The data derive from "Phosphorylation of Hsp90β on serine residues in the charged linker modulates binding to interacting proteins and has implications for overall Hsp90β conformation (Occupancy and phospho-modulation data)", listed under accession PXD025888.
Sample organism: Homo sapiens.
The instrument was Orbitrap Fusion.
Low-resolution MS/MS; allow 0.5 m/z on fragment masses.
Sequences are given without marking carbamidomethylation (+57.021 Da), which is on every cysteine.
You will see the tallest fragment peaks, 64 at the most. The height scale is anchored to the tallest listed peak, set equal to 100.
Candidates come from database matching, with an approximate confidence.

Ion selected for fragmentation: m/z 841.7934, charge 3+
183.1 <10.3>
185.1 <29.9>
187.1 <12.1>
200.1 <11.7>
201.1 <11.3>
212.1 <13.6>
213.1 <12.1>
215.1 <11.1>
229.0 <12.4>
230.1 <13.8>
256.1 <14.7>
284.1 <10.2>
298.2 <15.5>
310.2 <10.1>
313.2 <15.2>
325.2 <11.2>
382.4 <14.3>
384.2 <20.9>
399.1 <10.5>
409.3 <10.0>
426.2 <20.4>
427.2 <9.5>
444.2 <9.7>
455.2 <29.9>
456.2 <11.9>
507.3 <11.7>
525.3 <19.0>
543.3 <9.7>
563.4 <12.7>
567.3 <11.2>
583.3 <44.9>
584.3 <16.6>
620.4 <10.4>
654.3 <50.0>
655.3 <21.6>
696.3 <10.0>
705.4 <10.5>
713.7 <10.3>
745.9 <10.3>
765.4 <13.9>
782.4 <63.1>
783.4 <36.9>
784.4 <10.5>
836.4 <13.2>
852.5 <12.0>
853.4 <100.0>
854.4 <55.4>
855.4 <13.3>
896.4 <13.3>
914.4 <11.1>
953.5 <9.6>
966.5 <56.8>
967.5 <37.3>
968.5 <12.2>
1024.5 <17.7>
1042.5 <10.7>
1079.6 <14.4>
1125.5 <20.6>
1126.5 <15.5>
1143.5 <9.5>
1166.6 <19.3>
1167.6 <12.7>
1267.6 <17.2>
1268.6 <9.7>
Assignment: AGTLTVEELGATLTSLLAQAQAQAR(+10.01) (0.99)
Mods: a heavy SILAC label on R25
Calculated monoisotopic mass: 2522.3579 Da
Bonds covered: 18 of 24
Protein's organism: Homo sapiens
Precursor neutral mass: 2522.358 Da
Residues whose order the peaks leave open: A1-T3, L4-T5, E7-L9, G10-A11
Peak assignments: 853.4 y8, 782.4 y7, 966.5 y9, 854.4 y8 13C, 654.3 y6, 583.3 y5, 967.5 y9 13C, 783.4 y7 13C, 185.1 y1, 455.2 y4, 655.3 y6 13C, 384.2 y3, 426.2 b5-H2O, 1166.6 y11, 525.3 b6-H2O, 1024.5 b11-H2O, 1267.6 y12, 584.3 y5 13C, 256.1 y2, 1079.6 y10, 765.4 y7-NH3, 230.1 b3, 212.1 b3-H2O, 896.4 b9-H2O, 1167.6 y11 13C, 563.4 b12-H2O 2+, 456.2 y4 13C, 325.2 b4-H2O, 914.4 b9, 1042.5 b11, 444.2 b5, 543.3 b6, 1268.6 y12 13C, 953.5 b10-H2O, 1143.5 b12